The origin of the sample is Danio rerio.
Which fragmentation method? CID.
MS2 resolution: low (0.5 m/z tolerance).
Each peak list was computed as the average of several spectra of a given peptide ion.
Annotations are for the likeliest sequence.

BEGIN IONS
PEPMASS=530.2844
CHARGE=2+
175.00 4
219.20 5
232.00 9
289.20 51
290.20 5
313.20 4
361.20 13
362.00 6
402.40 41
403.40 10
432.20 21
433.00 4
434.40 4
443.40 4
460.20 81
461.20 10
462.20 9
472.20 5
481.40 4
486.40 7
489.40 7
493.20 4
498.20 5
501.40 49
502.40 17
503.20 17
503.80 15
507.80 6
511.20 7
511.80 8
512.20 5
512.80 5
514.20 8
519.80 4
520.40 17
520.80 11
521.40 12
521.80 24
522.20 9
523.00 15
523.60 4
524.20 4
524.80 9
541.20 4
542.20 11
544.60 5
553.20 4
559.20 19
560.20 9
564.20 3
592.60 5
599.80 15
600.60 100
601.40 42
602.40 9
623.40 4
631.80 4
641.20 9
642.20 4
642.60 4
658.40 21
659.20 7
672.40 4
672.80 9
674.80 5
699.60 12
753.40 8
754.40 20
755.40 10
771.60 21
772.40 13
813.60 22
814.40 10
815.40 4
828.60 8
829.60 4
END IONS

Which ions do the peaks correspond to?
232.00 [y(2)] | 289.20 [y(3)] | 402.40 [y(4)] | 501.40 [y(5)] | 600.60 [y(6)] | 699.60 [y(7)] | 813.60 [y(8)] | 361.20 [b(3)] | 460.20 [b(4)] | 559.20 [b(5)] | 658.40 [b(6)] | 771.60 [b(7)] | 828.60 [b(8)] | 753.40 [b(7)-H2O] | 754.40 [b(7)-NH3] | 219.20 [a(2)] | 432.20 [a(4)] | 403.40 [y(4) 13C] | 461.20 [b(4) 13C] | 502.40 [y(5) 13C] | 560.20 [b(5) 13C] | 601.40 [y(6) 13C] | 755.40 [b(7)-NH3 13C] | 772.40 [b(7) 13C] | 814.40 [y(8) 13C] | 829.60 [b(8) 13C]

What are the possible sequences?
DMNVVVIGGR (confident)

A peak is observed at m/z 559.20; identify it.
The ion observed at m/z 559.20 is b(5). It represents the first 5 residues (DMNVV), charge 1+.

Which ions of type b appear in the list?
b3, b4, b5, b6, b7 and b8.